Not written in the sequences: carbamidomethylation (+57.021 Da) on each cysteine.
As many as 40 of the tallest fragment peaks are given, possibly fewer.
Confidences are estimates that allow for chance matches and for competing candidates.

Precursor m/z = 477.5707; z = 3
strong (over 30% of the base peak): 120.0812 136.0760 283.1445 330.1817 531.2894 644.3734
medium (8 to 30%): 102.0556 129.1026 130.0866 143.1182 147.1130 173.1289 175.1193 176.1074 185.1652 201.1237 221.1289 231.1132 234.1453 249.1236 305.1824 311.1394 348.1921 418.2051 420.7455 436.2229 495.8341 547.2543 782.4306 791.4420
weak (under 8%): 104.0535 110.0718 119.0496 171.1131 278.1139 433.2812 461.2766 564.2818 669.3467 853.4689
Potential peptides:
* FTVIYNEQMASK	0.99
Mods: none; Elemental formula: C64H99N15O20S; Monoisotopic mass: 1429.6912 Da; Mass error: -0.6 ppm; Protein match: Thiol S-methyltransferase TMT1A (TMT1A, Q9H8H3); Residues: 43-54; Measured neutral mass: 1429.690 Da; Order taken from the database: F1-T2, Y5-E7
Labelled peaks: 102.0556 -> immonium E; 104.0535 -> immonium M; 120.0812 -> immonium F; 129.1026 -> y1-H2O; 130.0866 -> y1-NH3; 136.0760 -> immonium Y; 147.1130 -> y1; 173.1289 -> internal TV-CO; 201.1237 -> internal TV; 221.1289 -> a2; 231.1132 -> b2-H2O; 234.1453 -> y2; 249.1236 -> b2; 278.1139 -> internal YN; 305.1824 -> y3; 330.1817 -> b3-H2O; 348.1921 -> b3; 433.2812 -> a4; 436.2229 -> y4; 461.2766 -> b4; 547.2543 -> y5-NH3; 564.2818 -> y5

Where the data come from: The sample was sourced from Homo sapiens. Conditions of this sample: material: bladder tissue; method: LC-MS/MS, Q Exactive HF. Protease: trypsin. Fragment ions were generated by HCD.